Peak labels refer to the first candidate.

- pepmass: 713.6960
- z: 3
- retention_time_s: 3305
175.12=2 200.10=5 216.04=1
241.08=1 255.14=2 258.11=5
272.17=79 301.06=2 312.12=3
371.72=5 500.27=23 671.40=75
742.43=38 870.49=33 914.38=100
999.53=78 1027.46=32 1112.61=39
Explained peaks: 914.38 [y(7)]; 272.17 [y(2)]; 999.53 [b(7)]; 671.40 [b(4)]; 1112.61 [b(8)]; 742.43 [b(5)]; 870.49 [b(6)]; 1027.46 [y(8)]; 258.11 [internal-QE]; 200.10 [internal-QA]; 175.12 [y(1)]; 255.14 [y(2)-17]; 301.06 [internal-GY[Phospho]]; 216.04 [immonium Y(ph)]
Possible peptides: {"[TMT6plex]-LQAEAQELLGY[Phospho]QVDPR": "99%"}
Mods: a TMT 6/10/11-plex tag on the N-terminus and phosphorylation on Y11
Calculated monoisotopic mass: 2138.0612 Da
Error: +2.3 ppm
Intensity explained: 94%
Cleavages seen: 8 of 15
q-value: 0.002
Protein: Large ribosomal subunit protein mL64 (GADD45GIP1, Q8TAE8)
Location: 156-171
Species: Homo sapiens
Stretches of unproven order: L1-E4, G10-D14

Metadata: organism=Homo sapiens. The sample: material: KRAS G12C lung cancer cell lines; genotype: KRAS G12C; extract: phosphotyrosine peptide enrichment (anti-pY-1000 and IMAC). The protease here was trypsin. Measured on Q Exactive.